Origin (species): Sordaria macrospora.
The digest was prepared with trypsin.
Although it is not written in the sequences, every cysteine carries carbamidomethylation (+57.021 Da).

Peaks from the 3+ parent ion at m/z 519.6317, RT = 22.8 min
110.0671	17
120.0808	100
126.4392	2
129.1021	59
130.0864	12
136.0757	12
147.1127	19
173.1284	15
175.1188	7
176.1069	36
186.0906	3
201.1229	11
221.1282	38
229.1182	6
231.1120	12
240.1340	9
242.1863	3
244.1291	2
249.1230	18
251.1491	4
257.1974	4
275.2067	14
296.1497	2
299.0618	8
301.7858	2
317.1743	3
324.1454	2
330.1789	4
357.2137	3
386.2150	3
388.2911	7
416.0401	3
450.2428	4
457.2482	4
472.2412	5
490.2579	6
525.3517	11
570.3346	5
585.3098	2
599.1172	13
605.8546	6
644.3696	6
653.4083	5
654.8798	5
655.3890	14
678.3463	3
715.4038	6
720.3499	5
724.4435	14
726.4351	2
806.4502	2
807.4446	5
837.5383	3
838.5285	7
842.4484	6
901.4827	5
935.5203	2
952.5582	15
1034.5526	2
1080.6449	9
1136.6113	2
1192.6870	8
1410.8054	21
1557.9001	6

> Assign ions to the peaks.
imm(F) at 120.0808 | y1-18 at 129.1021 | a2 at 221.1282 | y1 at 147.1127 | b2 at 249.1230 | int(TV-28) at 173.1284 | y8 at 952.5582 | y2 at 275.2067 | y6 at 724.4435 | b2-18 at 231.1120 | y1-17 at 130.0864 | int(TV) at 201.1229 | y4 at 525.3517 | y9 at 1080.6449 | y3 at 388.2911 | int(VE) at 229.1182 | y11^2+ at 654.8798 | y5 at 653.4083 | int(VEKD) at 472.2412 | b6 at 720.3499 | b3-18 at 330.1789 | int(HI) at 251.1491 | y2-18 at 257.1974 | int(IAQH) at 450.2428 | y7 at 837.5383 | int(IK) at 242.1863 | int(VEK) at 357.2137 | b10^2+ at 585.3098 | int(KD) at 244.1291 | y8-17 at 935.5203

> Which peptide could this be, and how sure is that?
FTVEKDIAQHIKK (prob. 99%)